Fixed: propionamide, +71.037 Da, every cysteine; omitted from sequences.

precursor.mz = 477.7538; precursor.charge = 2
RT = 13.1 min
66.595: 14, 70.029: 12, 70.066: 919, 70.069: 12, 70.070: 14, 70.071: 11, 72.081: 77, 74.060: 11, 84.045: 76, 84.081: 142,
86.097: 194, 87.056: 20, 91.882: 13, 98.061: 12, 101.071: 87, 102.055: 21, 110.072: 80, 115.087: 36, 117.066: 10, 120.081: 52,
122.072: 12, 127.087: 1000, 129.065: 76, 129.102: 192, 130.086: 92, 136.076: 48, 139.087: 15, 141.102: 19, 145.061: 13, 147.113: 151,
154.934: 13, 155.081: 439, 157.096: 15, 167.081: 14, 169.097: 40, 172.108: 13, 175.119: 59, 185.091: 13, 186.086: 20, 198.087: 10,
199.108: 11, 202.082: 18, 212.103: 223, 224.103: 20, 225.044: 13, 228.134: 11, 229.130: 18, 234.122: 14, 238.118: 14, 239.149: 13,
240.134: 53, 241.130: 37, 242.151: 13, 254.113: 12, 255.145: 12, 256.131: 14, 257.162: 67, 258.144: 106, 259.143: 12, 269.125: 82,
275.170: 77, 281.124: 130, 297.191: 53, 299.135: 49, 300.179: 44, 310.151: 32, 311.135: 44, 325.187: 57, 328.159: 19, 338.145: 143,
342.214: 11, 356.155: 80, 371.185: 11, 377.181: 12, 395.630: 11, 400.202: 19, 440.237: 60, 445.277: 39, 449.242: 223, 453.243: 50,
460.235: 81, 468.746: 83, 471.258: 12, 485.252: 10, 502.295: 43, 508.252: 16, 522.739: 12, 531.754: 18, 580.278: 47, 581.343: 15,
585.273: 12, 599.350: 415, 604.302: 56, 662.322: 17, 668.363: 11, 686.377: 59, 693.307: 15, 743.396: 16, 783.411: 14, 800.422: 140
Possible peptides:
1) GPGGSPGGLQK (secure)
Monoisotopic mass: 953.4930 Da
Mass error: +0.0 ppm
Bonds covered: 9 of 10
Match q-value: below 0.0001
Source protein: Protein phosphatase 1 regulatory subunit 14A (PPP1R14A, Q96A00)
Location: 22-32
Neutral mass: 953.493 Da
Residues whose order the peaks leave open: G8-L9
Ion assignments:
147.11: y_1
275.17: y_2
445.28: y_4
502.30: y_5
599.35: y_6
300.18: y_6^2+
686.38: y_7
743.40: y_8
800.42: y_9
449.24: y_10^2+
155.08: b_2
212.10: b_3
269.13: b_4
356.16: b_5
129.10: y_1-H2O
130.09: y_1-NH3
257.16: y_2-H2O
258.14: y_2-NH3
668.36: y_7-H2O
440.24: y_10-H2O^2+
338.15: b_5-H2O
662.32: b_9-H2O
127.09: a_2
241.13: a_4
328.16: a_5
468.75: p-H2O^2+
117.07: internal-GS-CO
145.06: internal-GS
157.10: internal-SP-CO
167.08: internal-SP-H2O
185.09: internal-SP
202.08: internal-GGS
228.13: internal-GGL
242.15: internal-LQ
299.14: internal-PGGS
325.19: internal-PGGL
453.24: internal-PGGLQ
70.07: Imm-P
84.05: Imm-Q-NH3
84.08: Imm-K-NH3
86.10: Imm-L/I
101.07: Imm-Q

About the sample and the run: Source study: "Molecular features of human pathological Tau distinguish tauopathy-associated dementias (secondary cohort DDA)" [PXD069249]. The sample material stems from Homo sapiens. Sample conditions: material: brain tissue, Brodmann area 39; extract: sarkosyl-insoluble fraction; clinical group: corticobasal degeneration. The peptides result from digestion with trypsin. Mass spectrometer: Q Exactive HF. Fragmentation method: HCD.